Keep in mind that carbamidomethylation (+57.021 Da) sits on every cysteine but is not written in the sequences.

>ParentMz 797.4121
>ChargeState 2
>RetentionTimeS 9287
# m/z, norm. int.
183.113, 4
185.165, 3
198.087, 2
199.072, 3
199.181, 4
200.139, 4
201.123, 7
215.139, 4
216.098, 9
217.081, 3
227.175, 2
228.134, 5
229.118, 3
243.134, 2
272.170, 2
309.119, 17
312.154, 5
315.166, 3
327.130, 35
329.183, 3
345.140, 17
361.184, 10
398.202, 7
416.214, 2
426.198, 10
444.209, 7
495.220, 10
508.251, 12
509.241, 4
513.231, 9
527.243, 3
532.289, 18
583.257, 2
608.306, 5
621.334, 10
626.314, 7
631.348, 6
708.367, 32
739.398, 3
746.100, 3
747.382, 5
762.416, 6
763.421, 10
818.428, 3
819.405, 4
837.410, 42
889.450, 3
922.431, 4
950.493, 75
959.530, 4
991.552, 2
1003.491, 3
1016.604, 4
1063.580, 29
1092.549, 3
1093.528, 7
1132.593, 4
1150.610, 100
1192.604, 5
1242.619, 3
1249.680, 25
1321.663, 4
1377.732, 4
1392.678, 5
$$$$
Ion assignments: 361.184: y3, 508.251: y4, 621.334: y5, 708.367: y6, 837.410: y7, 950.493: y8, 1063.580: y9, 532.289: y9²⁺, 1150.610: y10, 1249.680: y11, 1377.732: y12, 217.081: b2, 345.140: b3, 444.209: b4, 819.405: y7-H2O, 1132.593: y10-H2O, 199.072: b2-H2O, 327.130: b3-H2O, 426.198: b4-H2O, 513.231: b5-H2O, 626.314: b6-H2O, 739.398: b7-H2O, 416.214: a4, 183.113: int. SI-H2O, 198.087: int. SQ-H2O, 199.181: int. IL-CO, 200.139: int. QV-CO, 201.123: int. SI, 215.139: int. LQ(deam)-CO, 216.098: int. SQ, 227.175: int. IL, 228.134: int. QV, 243.134: int. LQ(deam), 315.166: int. SQV
Candidates, best first:
1. ESQVSILQ(deam)SLFGER 0.99
Modifications: deamidation on Q8 | Theoretical neutral mass: 1592.8046 Da | Protein match: Origin recognition complex subunit 5 (ORC5, O43913) | Observed mass: 1592.810 Da

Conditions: The specimen is from Homo sapiens. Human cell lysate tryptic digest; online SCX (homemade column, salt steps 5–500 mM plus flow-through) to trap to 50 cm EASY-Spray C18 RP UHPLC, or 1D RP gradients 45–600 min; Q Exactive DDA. Conditions of this sample: run type: fraction series; material: cell lysate tryptic digest; method: 2D SCX-RP UHPLC-MS/MS, long gradients; fraction: SCX 20 mM salt step. The peptides come from proteins digested with trypsin. Fragmented using HCD.